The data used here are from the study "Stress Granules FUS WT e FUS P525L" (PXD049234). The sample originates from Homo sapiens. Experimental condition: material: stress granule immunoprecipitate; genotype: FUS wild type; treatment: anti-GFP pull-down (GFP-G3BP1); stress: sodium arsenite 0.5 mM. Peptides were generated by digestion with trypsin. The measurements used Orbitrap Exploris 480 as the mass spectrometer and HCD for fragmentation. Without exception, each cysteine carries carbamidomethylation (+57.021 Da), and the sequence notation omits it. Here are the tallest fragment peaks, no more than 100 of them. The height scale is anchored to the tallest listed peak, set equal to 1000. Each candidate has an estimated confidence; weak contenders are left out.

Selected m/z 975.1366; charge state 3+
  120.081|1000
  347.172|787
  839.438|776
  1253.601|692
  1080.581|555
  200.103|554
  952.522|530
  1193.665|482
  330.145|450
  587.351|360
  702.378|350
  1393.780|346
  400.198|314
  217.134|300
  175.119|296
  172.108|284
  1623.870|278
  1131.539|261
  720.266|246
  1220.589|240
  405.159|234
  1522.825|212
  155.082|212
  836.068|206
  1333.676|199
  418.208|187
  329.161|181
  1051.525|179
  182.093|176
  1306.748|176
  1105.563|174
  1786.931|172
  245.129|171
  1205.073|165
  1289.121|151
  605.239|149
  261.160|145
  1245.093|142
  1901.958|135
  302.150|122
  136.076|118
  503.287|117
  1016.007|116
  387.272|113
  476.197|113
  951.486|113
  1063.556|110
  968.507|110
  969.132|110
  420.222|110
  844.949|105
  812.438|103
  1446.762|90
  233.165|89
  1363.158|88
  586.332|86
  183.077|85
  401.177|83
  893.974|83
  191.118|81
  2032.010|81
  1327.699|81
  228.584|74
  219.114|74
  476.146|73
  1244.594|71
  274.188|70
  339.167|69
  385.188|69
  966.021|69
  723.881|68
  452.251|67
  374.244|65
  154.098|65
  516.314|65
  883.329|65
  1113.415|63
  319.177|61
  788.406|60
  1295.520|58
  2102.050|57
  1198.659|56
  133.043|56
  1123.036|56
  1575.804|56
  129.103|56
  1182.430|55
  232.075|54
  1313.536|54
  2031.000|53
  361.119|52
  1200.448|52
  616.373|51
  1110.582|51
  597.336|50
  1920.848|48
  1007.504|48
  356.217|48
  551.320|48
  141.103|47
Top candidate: QAFAPFCAEDYTESLLQLHDAEIVR [very strong]
Modified residues: only the fixed ones | Calculated mass: 2922.3858 Da | Explained intensity: 79% | Cleavages seen: 23 of 24 | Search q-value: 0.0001 | Source protein: Protein regulator of cytokinesis 1 (PRC1, O43663) | Position in protein: 316-340 | Order taken from the database: Q1-A2
Matched peaks: 120.081 = Imm-F, 133.043 = Imm-C(cam), 136.076 = Imm-Y, 172.108 = a2, 175.119 = y1, 182.093 = b2-H2O, 183.077 = b2-NH3, 191.118 = internal AF-CO, 200.103 = b2, 217.134 = internal PF-CO, 219.114 = internal AF, 232.075 = internal CA, 245.129 = internal PF, 274.188 = y2, 319.177 = a3, 329.161 = b3-H2O, 330.145 = b3-NH3, 347.172 = b3, 361.119 = internal CAE, 387.272 = y3, 400.198 = b4-H2O, 405.159 = internal PFC, 418.208 = b4, 420.222 = y7 2+, 476.146 = internal CAED, 476.197 = internal APFC, 516.314 = y4, 587.351 = y5, 597.336 = y10 2+, 605.239 = internal PFCAE, 702.378 = y6, 720.266 = internal PFCAED, 812.438 = y14 2+, 839.438 = y7, 893.974 = y15 2+, 951.486 = y16 2+, 952.522 = y8, 969.132 = precursor-H2O 3+, 1016.007 = y17 2+, 1051.525 = y18 2+, 1063.556 = y9-NH3, 1080.581 = y9, 1123.036 = y19-NH3 2+, 1131.539 = y19 2+, 1193.665 = y10, 1205.073 = y20 2+, 1244.594 = y21-H2O 2+, 1245.093 = y21-NH3 2+, 1253.601 = y21 2+, 1289.121 = y22 2+, 1306.748 = y11, 1393.780 = y12, 1522.825 = y13, 1623.870 = y14, 1786.931 = y15, 1901.958 = y16, 2031.000 = y17, 2032.010 = y17 13C, 2102.050 = y18
Likely interfering peptide: LFLELLDHEYLTSTVR/2 at m/z 975.03, with 261.160 = b2, 374.244 = b3, 503.287 = b4, 616.373 = b5, 968.507 = y8, 1105.563 = y9, 1110.582 = b9, 1220.589 = y10, 1333.676 = y11, 1446.762 = y12, 1575.804 = y13